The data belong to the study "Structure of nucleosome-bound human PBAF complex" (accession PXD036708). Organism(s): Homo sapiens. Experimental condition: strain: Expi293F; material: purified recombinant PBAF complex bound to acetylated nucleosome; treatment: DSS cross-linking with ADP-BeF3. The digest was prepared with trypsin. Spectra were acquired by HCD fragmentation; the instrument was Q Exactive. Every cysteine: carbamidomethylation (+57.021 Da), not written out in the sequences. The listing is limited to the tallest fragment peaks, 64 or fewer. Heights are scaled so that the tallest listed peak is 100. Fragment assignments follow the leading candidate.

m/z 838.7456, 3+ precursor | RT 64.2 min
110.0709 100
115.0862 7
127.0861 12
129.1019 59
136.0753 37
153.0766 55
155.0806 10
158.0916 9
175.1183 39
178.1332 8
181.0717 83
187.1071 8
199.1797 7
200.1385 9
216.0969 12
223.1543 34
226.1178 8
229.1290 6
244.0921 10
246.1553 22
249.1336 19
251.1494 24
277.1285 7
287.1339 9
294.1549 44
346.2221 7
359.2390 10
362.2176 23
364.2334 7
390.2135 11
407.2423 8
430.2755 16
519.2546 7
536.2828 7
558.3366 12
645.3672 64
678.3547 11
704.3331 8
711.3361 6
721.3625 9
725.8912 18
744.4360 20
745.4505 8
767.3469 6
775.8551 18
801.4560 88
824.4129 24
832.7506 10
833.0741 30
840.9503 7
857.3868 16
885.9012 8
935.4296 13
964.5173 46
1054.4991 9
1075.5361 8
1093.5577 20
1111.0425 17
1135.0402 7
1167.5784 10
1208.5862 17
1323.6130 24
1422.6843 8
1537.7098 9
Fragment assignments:
mz,ion
175.12,y1
246.16,y2
359.24,y3
430.28,y4
558.34,y5
645.37,y6
744.44,y7
801.46,y8
964.52,y9
1093.56,y10
1208.59,y11
1323.61,y12
1422.68,y13
1537.71,y14
1054.50,y19^2
1111.04,y20^2
1167.58,y21^2
181.07,b1
294.15,b2
407.24,b3
536.28,b4
721.36,b6
711.34,b12^2
775.86,b13^2
857.39,b14^2
885.90,b15^2
935.43,b16^2
1135.04,b20^2
158.09,y1-NH3
229.13,y2-NH3
704.33,b6-NH3
767.35,b13-NH3^2
153.08,a1
833.07,parent-NH3^3
187.11,internal VS
200.14,internal AK
216.10,internal SQ
244.09,internal EN
287.13,internal SQA
110.07,Imm-H
136.08,Imm-Y
Candidate sequences:
#1 [Carbamyl]-HIIENAKQDVDDEYGVSQALAR (prob. 80%)
Measured neutral mass: 2513.215 Da